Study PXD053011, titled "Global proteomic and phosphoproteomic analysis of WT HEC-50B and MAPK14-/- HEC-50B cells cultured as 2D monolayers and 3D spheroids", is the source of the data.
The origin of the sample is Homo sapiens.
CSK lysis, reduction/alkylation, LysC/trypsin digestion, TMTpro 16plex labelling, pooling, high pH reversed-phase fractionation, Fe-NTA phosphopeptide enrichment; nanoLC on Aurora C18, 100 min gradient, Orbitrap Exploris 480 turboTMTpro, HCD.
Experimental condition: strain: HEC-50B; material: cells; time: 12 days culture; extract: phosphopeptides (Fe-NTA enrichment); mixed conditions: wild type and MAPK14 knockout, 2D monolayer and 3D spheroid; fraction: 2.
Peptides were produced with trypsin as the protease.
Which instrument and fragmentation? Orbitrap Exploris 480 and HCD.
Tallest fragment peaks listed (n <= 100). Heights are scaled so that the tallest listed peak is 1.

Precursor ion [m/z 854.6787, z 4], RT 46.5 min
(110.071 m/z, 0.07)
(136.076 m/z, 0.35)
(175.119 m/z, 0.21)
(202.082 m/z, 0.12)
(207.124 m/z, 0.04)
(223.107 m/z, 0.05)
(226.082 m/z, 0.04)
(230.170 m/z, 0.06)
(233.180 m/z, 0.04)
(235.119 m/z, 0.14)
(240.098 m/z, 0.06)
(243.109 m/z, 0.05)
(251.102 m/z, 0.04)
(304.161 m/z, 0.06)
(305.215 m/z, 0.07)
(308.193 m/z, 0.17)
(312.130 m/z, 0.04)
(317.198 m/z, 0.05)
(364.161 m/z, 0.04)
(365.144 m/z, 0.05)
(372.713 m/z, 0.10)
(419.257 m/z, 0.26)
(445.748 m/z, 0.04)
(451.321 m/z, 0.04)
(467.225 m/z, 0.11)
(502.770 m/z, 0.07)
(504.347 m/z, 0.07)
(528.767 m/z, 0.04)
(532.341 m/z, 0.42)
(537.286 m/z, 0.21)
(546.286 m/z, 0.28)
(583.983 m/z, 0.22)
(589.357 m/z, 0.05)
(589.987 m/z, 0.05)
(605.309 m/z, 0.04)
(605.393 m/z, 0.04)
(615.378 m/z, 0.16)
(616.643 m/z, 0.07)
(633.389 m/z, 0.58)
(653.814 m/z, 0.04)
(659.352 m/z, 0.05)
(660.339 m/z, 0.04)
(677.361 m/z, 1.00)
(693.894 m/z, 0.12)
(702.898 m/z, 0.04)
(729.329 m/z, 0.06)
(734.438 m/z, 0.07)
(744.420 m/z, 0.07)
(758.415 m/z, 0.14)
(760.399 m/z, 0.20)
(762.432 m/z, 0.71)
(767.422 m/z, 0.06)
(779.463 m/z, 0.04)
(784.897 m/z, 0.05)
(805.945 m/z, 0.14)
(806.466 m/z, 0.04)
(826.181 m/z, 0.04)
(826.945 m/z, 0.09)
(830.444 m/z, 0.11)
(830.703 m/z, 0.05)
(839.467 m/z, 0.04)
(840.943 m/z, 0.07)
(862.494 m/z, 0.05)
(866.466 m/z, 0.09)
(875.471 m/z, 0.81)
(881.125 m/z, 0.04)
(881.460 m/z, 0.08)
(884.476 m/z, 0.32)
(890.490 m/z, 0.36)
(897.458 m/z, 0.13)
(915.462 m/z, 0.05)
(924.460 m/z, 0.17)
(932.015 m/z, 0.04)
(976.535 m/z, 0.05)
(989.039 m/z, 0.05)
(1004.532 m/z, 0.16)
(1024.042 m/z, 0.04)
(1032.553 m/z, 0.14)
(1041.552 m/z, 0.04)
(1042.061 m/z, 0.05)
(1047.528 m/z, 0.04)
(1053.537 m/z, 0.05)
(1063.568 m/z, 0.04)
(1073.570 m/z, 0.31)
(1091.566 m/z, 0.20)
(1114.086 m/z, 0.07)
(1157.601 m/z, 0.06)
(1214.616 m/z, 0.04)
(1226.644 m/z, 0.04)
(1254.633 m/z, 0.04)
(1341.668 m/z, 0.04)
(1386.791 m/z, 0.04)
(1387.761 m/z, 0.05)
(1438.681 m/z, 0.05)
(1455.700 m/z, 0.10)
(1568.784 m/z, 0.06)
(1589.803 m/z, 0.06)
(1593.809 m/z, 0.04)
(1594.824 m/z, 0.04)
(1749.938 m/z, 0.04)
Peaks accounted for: 175.12 (y1+ +R), 304.16 (y2+ +E), 467.23 (y3+ +Y), 677.36 (y5+ +PL), 924.46 (y12++), 616.64 (y12+++), 419.26 (b1+ +[TMTpro]-N), 532.34 (b2+ +L), 633.39 (b3+ +T), 762.43 (b4+ +E), 890.49 (b5+ +Q), 1004.53 (b6+ +N), 1091.57 (b7+ +S), 1254.63 (b8+ +Y), 1341.67 (b9+ +S), 1455.70 (b10+ +N), 1568.78 (b11+ +I), 659.35 (y5-H2O+), 660.34 (y5-NH3+), 760.40 (y6-H3PO4+), 897.46 (y7-H3PO4+), 1386.79 (y9-H3PO4+), 693.89 (y9-H3PO4++), 758.42 (y10-H3PO4++), 826.95 (y11-H3PO4++), 1749.94 (y12-H3PO4+), 875.47 (y12-H3PO4++), 915.46 (y12-H2O++), 932.02 (y13-H3PO4++), 989.04 (y14-H3PO4++), 1032.55 (y15-H3PO4++), 1114.09 (y16-H3PO4++), 1157.60 (y17-H3PO4++), 1214.62 (y18-H3PO4++), 615.38 (b3-H2O+), 744.42 (b4-H2O+), 1438.68 (b10-NH3+), 504.35 (a2+), 605.39 (a3+), 734.44 (a4+), 862.49 (a5+), 976.54 (a6+), 1063.57 (a7+), 202.08 (internal NS), 207.12 (internal PH-CO), 223.11 (internal SY-CO), 235.12 (internal PH), 243.11 (internal QN), 251.10 (internal SY), 364.16 (internal PHE), 365.14 (internal NSY), 110.07 (H immonium), 136.08 (Y immonium), 305.22 (whole tag)
Best match: [TMTpro]-NLTEQNSYSNIPHEGK[TMTpro]HT[Phospho]PLYER
Est. probability: 0.99
Monoisotopic mass: 3414.6855 Da
Precursor mass error: +0.1 ppm
Intensity explained: 69%
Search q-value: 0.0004
Neutral mass: 3414.686 Da
Order not shown by the fragments: P12-T18, P19-L20